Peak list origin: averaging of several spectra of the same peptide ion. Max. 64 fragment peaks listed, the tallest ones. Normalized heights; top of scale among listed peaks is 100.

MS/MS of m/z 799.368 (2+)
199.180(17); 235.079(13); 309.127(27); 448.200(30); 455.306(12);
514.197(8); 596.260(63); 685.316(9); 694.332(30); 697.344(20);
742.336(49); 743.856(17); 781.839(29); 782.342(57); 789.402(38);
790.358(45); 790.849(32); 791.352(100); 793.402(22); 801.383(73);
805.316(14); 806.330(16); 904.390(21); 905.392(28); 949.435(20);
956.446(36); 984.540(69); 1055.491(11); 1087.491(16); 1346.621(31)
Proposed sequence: NHGSFDFVFVDADK
Confidence: 0.99
Alternatives: none found
PTMs: none
Chemical formula: C73H100N18O23
Bond coverage: 7 of 13
Protein: Caffeoyl-CoA O-methyltransferase 1 (CCOAOMT1, Q9XGD6)
Residues: 164-177
Protein's organism: Zea mays
Residues the ladder does not order: S4-F5, D6-F7, F9-V10, D11-K14
Peak labels: y13²⁺ = 742.336, precursor-H2O²⁺ = 790.358, precursor-NH3²⁺ = 790.849, y12 = 1346.621, y4 = 448.200, y6 = 694.332, b3 = 309.127, y7 = 793.402, b8 = 904.390, b7 = 805.316, b2-NH3 = 235.079, y9 = 1055.491

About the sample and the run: The sample is from Zea mays. Peptide fragmentation: CID.